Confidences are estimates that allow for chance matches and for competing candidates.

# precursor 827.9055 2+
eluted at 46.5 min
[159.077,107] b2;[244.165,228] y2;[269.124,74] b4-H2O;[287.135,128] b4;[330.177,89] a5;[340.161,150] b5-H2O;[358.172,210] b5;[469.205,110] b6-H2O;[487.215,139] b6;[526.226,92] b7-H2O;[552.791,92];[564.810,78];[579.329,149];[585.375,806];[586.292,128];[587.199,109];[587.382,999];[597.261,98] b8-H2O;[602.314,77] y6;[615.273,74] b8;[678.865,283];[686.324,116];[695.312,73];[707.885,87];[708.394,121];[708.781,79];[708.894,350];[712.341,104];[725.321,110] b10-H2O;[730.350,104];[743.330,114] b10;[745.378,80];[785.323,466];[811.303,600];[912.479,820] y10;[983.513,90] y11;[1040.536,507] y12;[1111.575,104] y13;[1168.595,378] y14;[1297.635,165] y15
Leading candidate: SAAGAEGAGAPAAAASAEPK
Estimated probability: 0.99
Lower-ranked matches: none in contention
Molecular formula: C68H111N21O27
Calculated monoisotopic mass: 1653.7958 Da
Cleavages seen: 10 of 19
Taxon: Homo sapiens
Residues the ladder does not order: S1-A2, A3-G4, P11-A14, A15-E18, P19-K20

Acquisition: Sample species: Homo sapiens. The sample: material: cells; strain: 143B.TK- and its rho0 derivative (mixed); method: SILAC labelling, Q Exactive; silac mix: rho0 cells versus parental 143B.TK- cells. Precursors were fragmented using HCD.